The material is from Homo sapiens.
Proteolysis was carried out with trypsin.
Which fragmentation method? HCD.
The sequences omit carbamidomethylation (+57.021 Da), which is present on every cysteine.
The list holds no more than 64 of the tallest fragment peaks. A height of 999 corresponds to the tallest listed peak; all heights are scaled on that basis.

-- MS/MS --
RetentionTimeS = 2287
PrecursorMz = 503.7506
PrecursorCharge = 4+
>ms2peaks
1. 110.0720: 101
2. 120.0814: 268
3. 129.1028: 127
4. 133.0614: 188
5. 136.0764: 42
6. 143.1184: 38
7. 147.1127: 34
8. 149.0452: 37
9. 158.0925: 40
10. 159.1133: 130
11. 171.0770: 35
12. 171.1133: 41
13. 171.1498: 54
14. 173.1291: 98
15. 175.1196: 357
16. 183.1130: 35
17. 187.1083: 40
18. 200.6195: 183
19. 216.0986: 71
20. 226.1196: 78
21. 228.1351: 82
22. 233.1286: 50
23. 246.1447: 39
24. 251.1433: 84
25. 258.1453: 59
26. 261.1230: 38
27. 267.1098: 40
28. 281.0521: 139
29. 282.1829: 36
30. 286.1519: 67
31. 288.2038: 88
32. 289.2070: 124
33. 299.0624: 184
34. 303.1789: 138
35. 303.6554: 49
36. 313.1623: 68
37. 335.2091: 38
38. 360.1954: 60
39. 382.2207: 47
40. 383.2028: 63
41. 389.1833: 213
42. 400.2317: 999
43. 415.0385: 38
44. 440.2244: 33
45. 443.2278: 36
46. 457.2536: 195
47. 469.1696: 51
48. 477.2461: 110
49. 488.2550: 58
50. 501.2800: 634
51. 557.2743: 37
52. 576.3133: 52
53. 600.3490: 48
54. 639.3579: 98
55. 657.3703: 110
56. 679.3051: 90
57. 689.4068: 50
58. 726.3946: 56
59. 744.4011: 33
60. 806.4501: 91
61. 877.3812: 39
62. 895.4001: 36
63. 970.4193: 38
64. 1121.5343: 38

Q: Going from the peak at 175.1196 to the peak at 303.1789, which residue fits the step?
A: Here the gap is 128.0593, a match for glutamine (Q) with its residue mass of 128.0586.

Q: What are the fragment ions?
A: 175.1196 y1, 303.1789 y2, 400.2317 y3, 200.6195 y3++, 501.2800 y4, 251.1433 y4++, 600.3490 y5, 657.3703 y6, 744.4011 y7, 228.1351 b3, 443.2278 b5, 1121.5343 b11, 158.0925 y1-NH3, 286.1519 y2-NH3, 382.2207 y3-H2O, 383.2028 y3-NH3, 639.3579 y6-H2O, 726.3946 y7-H2O, 143.1184 internal-GL-CO, 171.1133 internal-GL, 216.0986 internal-NT, 226.1196 internal-PQ, 258.1453 internal-GVT, 267.1098 internal-HE, 469.1696 internal-HESD, 477.2461 internal-PLHE, 679.3051 internal-PLHESD, 110.0720 imm H, 120.0814 imm F

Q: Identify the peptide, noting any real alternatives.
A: {"GGLNTPLHESDFSGVTPQR": "99%"}

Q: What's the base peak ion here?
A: m/z 400.2317 represents y3, namely the last 3 residues (PQR), charge 1+.